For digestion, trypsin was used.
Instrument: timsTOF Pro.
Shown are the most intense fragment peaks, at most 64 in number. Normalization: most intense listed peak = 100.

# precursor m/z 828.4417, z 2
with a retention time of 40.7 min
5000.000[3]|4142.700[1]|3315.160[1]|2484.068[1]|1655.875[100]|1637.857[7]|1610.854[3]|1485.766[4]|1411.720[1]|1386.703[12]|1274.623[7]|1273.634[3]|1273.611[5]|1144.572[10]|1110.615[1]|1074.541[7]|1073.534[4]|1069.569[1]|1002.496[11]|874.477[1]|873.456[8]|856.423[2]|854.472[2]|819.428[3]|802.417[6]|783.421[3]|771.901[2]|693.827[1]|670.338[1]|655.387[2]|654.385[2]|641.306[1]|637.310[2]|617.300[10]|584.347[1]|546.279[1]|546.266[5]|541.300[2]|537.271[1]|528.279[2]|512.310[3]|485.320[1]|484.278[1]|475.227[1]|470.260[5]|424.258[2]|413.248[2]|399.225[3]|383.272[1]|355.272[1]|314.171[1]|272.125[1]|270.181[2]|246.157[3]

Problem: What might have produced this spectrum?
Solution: IGVLEAAEAQVEAEAR 99%

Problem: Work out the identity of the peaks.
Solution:
  246.157 y2
  270.181 b3
  272.125 int. EAA
  355.272 a4
  383.272 b4
  512.310 b5
  537.271 y10++
  637.310 y12++
  654.385 b7
  771.901 y15++
  783.421 b8
  802.417 y7
  819.428 precursor-H2O++
  854.472 b9
  856.423 y8-NH3
  873.456 y8
  1002.496 y9
  1073.534 y10
  1144.572 y11
  1273.611 y12
  1386.703 y13
  1485.766 y14
  1655.875 precursor

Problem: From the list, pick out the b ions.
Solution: b3, b4, b5, b7, b8 and b9.

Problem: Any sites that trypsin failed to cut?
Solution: None were missed.

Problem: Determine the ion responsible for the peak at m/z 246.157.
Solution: m/z 246.157 is identified as y2, representing the last 2 residues (AR), charge 1+.